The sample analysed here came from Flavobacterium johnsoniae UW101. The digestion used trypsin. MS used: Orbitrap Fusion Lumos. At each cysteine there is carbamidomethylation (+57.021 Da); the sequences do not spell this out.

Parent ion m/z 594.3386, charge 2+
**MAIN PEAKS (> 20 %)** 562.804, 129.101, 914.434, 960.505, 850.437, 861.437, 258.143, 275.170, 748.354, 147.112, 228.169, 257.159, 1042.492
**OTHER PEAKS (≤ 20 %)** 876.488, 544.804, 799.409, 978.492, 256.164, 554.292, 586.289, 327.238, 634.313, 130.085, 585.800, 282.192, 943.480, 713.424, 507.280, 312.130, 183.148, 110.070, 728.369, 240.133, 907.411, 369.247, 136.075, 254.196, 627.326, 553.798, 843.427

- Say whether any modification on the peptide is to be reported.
  No, none.

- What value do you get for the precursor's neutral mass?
  The value is 1186.663 Da, the product of (m/z − 1.00728) and 2.

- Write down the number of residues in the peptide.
  The peptide is 11 residues long.

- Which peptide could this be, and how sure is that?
  1) VKVINNTNASK 0.99

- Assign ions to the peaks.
  147.112: y1 | 634.313: y6 | 748.354: y7 | 861.437: y8 | 960.505: y9 | 544.804: y10^2 | 228.169: b2 | 327.238: b3 | 129.101: y1-H2O | 130.085: y1-NH3 | 843.427: y8-H2O | 943.480: y9-NH3

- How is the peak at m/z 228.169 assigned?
  m/z: 228.169 | Ion: b2 | Description: the first 2 residues (VK), charge 1+

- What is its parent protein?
  GAF domain-containing protein (Fjoh_4927, A5FA41), residues 765 to 775.